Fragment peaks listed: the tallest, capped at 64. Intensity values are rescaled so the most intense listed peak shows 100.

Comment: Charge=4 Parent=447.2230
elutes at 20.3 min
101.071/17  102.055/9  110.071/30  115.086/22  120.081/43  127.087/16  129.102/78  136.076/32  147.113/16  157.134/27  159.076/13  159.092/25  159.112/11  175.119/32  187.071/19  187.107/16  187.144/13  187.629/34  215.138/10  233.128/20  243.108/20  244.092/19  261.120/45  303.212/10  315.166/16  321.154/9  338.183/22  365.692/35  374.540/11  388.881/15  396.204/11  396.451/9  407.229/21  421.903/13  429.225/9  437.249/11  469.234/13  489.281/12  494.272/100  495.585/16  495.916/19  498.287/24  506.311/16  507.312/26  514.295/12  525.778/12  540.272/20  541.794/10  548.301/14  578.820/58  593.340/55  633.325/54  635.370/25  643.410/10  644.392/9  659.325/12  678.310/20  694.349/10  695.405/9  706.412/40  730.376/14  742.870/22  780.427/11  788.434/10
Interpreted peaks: y1+ +K = 147.113, y9++ = 541.794, y12++ +ACM = 694.349, y13++ +P = 742.870, y13+++ = 495.585, y14++++ +P = 396.204, y1-H2O+ = 129.102, E immonium = 102.055, F immonium = 120.081, y14++++ iso1 = 396.451, y13+++ iso1 = 495.916
Ranking:
- FGPPACMPRDPENVKK, probability 0.90
Calculated monoisotopic mass: 1784.8702 Da | Precursor mass error: -4.1 ppm | Backbone bonds with an ion: 5 of 15 | Measured neutral mass: 1784.863 Da | Stretches of unproven order: F1-G2, A5-M7, P8-K15

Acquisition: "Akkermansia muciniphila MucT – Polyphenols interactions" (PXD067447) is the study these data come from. This sample is of Akkermansia muciniphila ATCC BAA-835 origin. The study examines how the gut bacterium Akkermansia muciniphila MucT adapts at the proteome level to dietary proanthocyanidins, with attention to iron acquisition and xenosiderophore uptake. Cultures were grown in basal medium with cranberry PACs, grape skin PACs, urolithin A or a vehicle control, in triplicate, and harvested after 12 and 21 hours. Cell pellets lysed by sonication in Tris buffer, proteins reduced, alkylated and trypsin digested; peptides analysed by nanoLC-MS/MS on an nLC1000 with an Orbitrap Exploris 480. Sample conditions: strain: MucT (ATCC BAA-835); material: cells; medium: basal medium; treatment: vehicle control; time: 12 h. Digestion was done with trypsin. Fragmentation by HCD; spectra measured on Orbitrap Exploris 480.